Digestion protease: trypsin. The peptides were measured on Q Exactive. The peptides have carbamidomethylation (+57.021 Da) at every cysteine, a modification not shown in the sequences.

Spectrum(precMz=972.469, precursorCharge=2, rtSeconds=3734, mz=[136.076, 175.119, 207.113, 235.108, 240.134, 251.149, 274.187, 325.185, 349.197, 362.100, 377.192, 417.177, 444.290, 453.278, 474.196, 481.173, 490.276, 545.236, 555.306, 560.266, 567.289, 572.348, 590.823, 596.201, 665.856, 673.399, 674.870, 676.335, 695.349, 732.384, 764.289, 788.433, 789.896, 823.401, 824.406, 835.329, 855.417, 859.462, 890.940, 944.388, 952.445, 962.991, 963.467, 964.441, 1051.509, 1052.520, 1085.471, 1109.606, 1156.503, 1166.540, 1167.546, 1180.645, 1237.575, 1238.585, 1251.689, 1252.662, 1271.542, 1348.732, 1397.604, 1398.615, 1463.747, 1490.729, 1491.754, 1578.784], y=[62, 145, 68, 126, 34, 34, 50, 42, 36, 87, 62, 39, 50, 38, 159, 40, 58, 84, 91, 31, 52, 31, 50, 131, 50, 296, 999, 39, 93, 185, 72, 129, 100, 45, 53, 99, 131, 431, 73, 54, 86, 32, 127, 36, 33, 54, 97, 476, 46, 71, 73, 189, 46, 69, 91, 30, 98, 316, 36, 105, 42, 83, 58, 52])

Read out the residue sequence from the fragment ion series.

Neutral precursor mass: 1942.923 Da, from m/z 972.469 at charge 2+.

y series from the C-terminal end, starting value H2O + H+ (19.018):
y1 175.119: +156.101 = R
y2 274.187: +99.068 = V
y4 444.290: +170.103 = a mass that would fit A + V, or G + L/I
y5 572.348: +128.058 = Q
y6 673.399: +101.051 = T
y7 788.433: +115.034 = D
y8 859.462: +71.029 = A
y10 1109.606: +250.144 = a mass that would fit H + L/I
y11 1180.645: +71.039 = A
y12 1251.689: +71.044 = A
y13 1348.732: +97.043 = P
y14 1463.747: +115.015 = D
y15 1578.784: +115.037 = D
End of the y ladder to MH+: 365.15 = a gap (residues unknown)

Here is the b series, read from the N-terminus and starting from a proton (1.007):
b2 235.108: +234.101 = a mass that would fit A + Y, or F + S, or H + P
b4 481.173: +246.065 = a mass that would fit D + M
b5 596.201: +115.028 = D
b7 764.289: +168.088 = a mass that would fit A + P
b8 835.329: +71.040 = A
b10 1085.471: +250.142 = a mass that would fit H + L/I
b11 1156.503: +71.032 = A
b12 1271.542: +115.039 = D

Given the precursor mass, the b ion at 235.108 and the y ion at 1578.784 break bonds that are 131.05 apart: M

These steps get as far as [234.101]MDDPAA[250.142]ADTQ[170.103]VR, leaving the gaps open.

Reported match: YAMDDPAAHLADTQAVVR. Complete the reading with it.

Gap 234.101 -> YA (234.100)
Gap 250.142 -> HL (250.143)
Gap 170.103 -> AV (170.106)
Whole peptide: calculated 1942.921 Da, measured 1942.923.

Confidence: 0.99
Interpreted peaks:
175.119,y1 +R
274.187,y2 +V
444.290,y4 +AV
572.348,y5 +Q
673.399,y6 +T
788.433,y7 +D
859.462,y8 +A
1109.606,y10 +HL
555.306,y10++
1180.645,y11 +A
590.823,y11++
1251.689,y12 +A
1348.732,y13 +P
674.870,y13++
1463.747,y14 +D
732.384,y14++
1578.784,y15 +D
789.896,y15++
855.417,y16++ +M
890.940,y17++ +A
235.108,b2 +YA
481.173,b4 +MD
596.201,b5 +D
764.289,b7 +PA
835.329,b8 +A
1085.471,b10 +HL
1156.503,b11 +A
1271.542,b12 +D
665.856,y13-H2O++
207.113,a2
963.467,prec-H2O++
240.134,PAA internal
251.149,HL internal
362.100,MDD internal
377.192,PAAH internal
490.276,PAAHL internal
136.076,imm Y